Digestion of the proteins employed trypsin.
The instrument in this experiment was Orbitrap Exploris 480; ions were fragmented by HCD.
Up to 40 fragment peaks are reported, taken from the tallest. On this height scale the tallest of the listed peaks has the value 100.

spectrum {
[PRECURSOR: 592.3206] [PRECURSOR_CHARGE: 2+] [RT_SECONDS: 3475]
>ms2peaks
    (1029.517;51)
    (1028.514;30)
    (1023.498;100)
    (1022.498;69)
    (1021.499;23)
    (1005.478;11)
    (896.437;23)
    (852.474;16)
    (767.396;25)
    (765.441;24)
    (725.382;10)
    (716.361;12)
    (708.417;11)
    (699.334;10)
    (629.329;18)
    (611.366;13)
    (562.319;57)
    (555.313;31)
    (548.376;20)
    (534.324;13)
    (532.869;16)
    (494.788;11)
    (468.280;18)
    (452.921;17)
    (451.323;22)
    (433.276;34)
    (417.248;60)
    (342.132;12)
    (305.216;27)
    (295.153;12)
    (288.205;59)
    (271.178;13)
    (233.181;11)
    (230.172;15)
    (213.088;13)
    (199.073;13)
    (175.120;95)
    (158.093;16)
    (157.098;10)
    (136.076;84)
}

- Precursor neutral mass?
  In daltons, 1182.627, from (m/z − 1.00728) × 2.

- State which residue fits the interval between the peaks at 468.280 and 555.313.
  The gap is 87.033, which matches serine (S), residue mass 87.032.

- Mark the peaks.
  175.120 (y1), 288.205 (y2), 417.248 (y3), 629.329 (y5), 716.361 (y6), 468.280 (b1), 555.313 (b2), 767.396 (b4), 896.437 (b5), 158.093 (y1-17), 271.178 (y2-17), 699.334 (y6-17), 213.088 (PD internal), 342.132 (PDE internal), 136.076 (imm(Y)), 305.216 (intact tag)

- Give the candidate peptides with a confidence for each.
  [TMTpro]-YSPDELR
ID confidence: 99%

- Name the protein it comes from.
  PHD finger protein 10 (Phf10, Q9D8M7), residues 268 to 274.